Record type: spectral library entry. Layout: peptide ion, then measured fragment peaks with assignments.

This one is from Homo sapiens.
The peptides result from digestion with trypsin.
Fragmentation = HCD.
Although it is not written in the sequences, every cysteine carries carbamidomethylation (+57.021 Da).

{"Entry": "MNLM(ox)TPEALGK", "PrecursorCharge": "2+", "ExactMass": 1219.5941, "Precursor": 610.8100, "peakList": {"120.0812": 64, "129.1027": [14, "y1-18"], "130.0865": [7, "y1-17"], "136.0759": 67, "141.1022": 3, "147.1131": [14, "y1"], "159.1131": 3, "180.1021": 16, "186.1244": [10, "y2-18"], "187.1093": [5, "y2-17"], "200.1396": [13, "internal-NL-28"], "201.0699": 16, "204.1347": [42, "y2"], "214.1183": 6, "218.0961": [7, "a2"], "227.1029": [4, "internal-PE"], "228.1345": [7, "internal-NL"], "229.0647": [18, "b2-17"], "234.1447": 7, "246.0910": [100, "b2"], "246.1164": 3, "249.0910": [6, "internal-M(ox)T"], "251.1020": 6, "261.1271": [9, "internal-LM(ox)"], "283.1444": 98, "298.1412": [14, "internal-PEA"], "301.1512": 3, "311.1402": 18, "314.1536": 7, "317.2181": [20, "y3"], "329.1461": 4, "342.1495": [8, "b3-17"], "359.1758": [26, "b3"], "362.1749": [3, "internal-LM(ox)T"], "375.1702": [9, "internal-NLM(ox)"], "380.1616": 13, "388.2560": [23, "y4"], "397.2047": 20, "398.1697": 4, "399.1901": [5, "internal-TPEA"], "411.2228": [8, "internal-PEAL"], "422.7155": [6, "y8-18^2+"], "456.2649": [3, "y9-64^2+"], "479.2608": [10, "y9-18^2+"], "488.2635": [6, "y9^2+"], "489.1876": [6, "b4-17"], "506.2104": [7, "b4"], "512.2316": 19, "515.2472": 6, "570.2966": 3, "614.3514": [91, "y6"], "641.2979": 6, "697.3901": [10, "y7-18"], "715.3986": [85, "y7"], "725.3470": 27, "798.4383": [27, "y8-64"], "824.4186": 15, "844.4201": [8, "y8-18"], "862.4363": [54, "y8"], "911.4443": 93, "975.5196": [33, "y9"], "1074.5242": 14, "1089.5621": [9, "y10"], "1100.5264": 14}}
P(correct): 90%

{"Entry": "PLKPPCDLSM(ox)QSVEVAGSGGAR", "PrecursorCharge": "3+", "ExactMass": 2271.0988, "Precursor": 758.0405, "peakList": {"129.1024": 78, "136.0759": 13, "147.1131": 10, "149.0453": 7, "159.0922": 8, "175.1192": [22, "y1"], "183.1134": [9, "internal-LS-18"], "183.1495": [39, "a2"], "201.1241": [9, "internal-LS"], "204.1349": 9, "211.1444": [22, "b2"], "226.1194": 10, "228.1345": [29, "internal-VAG"], "229.0933": 8, "242.1871": [12, "internal-LK"], "248.1613": 8, "276.1013": [7, "internal-M(ox)Q"], "278.1136": 14, "281.0516": 12, "310.1770": 9, "322.1887": 8, "325.1516": 9, "339.2396": [35, "b3"], "341.1455": 16, "342.1781": 10, "350.1727": 9, "355.0716": 8, "360.2003": [9, "y4"], "367.1985": 7, "371.1582": 7, "373.1195": [7, "internal-PCD"], "391.1990": 10, "393.2244": 12, "415.0380": 8, "430.2307": 8, "447.2315": [12, "y5"], "455.1899": 7, "470.1705": [23, "internal-PPCD"], "491.2464": 10, "504.2530": [69, "y6"], "575.2905": [91, "y7"], "583.2527": [14, "internal-PPCDL"], "587.7899": 17, "670.2900": [9, "internal-PPCDLS"], "674.3588": [56, "y8"], "676.8235": [8, "b12-18^2+"], "729.3940": 9, "785.3973": [13, "y9-18"], "803.4013": [100, "y9"], "808.4053": [8, "b7"], "817.3264": 7, "834.4361": 63, "902.4697": [45, "y10"], "921.4904": [13, "b8"], "935.9475": 9, "945.3887": 8, "949.4630": 15, "989.5033": [35, "y11"], "1008.5241": [11, "b9"], "1014.4102": 7, "1117.5657": [11, "y12"], "1174.5778": 24, "1288.6277": 9, "1413.6323": 7}}
P(correct): 99%

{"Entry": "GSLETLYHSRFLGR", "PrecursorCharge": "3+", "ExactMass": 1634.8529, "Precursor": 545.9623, "peakList": {"117.0673": [2, "a2"], "120.0822": [5, "imm(F)"], "136.0772": [3, "imm(Y)"], "145.0622": [2, "b2"], "159.0793": 1, "173.1303": [8, "internal-SL-28"], "175.1207": [6, "y1"], "187.0733": 3, "187.1462": [2, "internal-TL-28"], "201.1257": [6, "internal-SL"], "212.1414": 2, "213.0899": 2, "215.1412": [8, "internal-TL"], "240.1363": [23, "b3-18"], "243.1365": [10, "internal-LE"], "249.1264": 2, "258.1475": [2, "b3"], "277.1209": 9, "284.0117": 2, "326.0079": 1, "341.1850": 2, "341.2251": 2, "368.2206": [9, "y6^2+"], "376.1914": 5, "387.1933": [2, "b4"], "417.2377": 2, "436.7501": [13, "y7^2+"], "454.2446": 3, "454.5820": 8, "460.2370": 2, "487.2852": 2, "492.2867": 3, "497.9462": [2, "y12^3+"], "498.2839": [3, "y12^3+ M+1"], "509.2805": [2, "y8-18^2+"], "518.2825": [33, "y8^2+"], "527.2902": 2, "534.2844": 3, "540.2916": [2, "parent-17^3+"], "566.3096": [2, "y9-17^2+"], "574.8270": [32, "y9^2+"], "600.3521": 11, "603.3337": 5, "616.3456": [3, "y10-18^2+"], "616.8401": [10, "y10-17^2+"], "625.3495": [100, "y10^2+"], "638.4058": 3, "659.3741": 2, "660.3666": 2, "671.8652": 2, "672.3654": 2, "672.8563": 2, "675.3699": 2, "680.8668": [28, "y11-18^2+"], "689.8705": [97, "y11^2+"], "713.4371": 2, "718.4032": [3, "y6-17"], "746.4149": [24, "y12^2+"], "806.4512": 6, "813.5115": 5, "863.4503": 2, "905.5088": 2, "1018.5314": [3, "y8-17"], "1019.5558": 2}}
P(correct): 99%

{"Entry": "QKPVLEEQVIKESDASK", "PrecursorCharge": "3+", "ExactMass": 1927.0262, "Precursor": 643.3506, "peakList": {"102.0550": [5, "imm(E)"], "110.0718": 20, "112.9303": 4, "120.0807": [4, "b2-18^2+"], "129.0663": 4, "129.1025": [100, "y1-18"], "130.0866": [6, "y1-17"], "136.0759": 8, "139.0862": 4, "147.1131": [13, "y1"], "160.3663": 4, "165.8105": 3, "169.1339": 36, "171.0770": 4, "175.1189": 13, "187.0715": 5, "197.1289": 25, "201.1233": 6, "222.1242": 6, "234.1454": [6, "y2"], "239.1502": [45, "b2-18"], "240.1336": [30, "b2-17"], "305.1815": [14, "y3"], "372.1772": [5, "internal-LEE"], "387.1537": 4, "455.8497": 4, "505.7955": 4, "552.3464": 4, "636.2840": [17, "y6"], "738.3761": [4, "y13^2+"], "764.3761": [15, "y7"], "836.4346": [6, "y15^2+"], "877.4586": [14, "y8"], "896.1718": 4, "1057.3632": 5}}
P(correct): 99%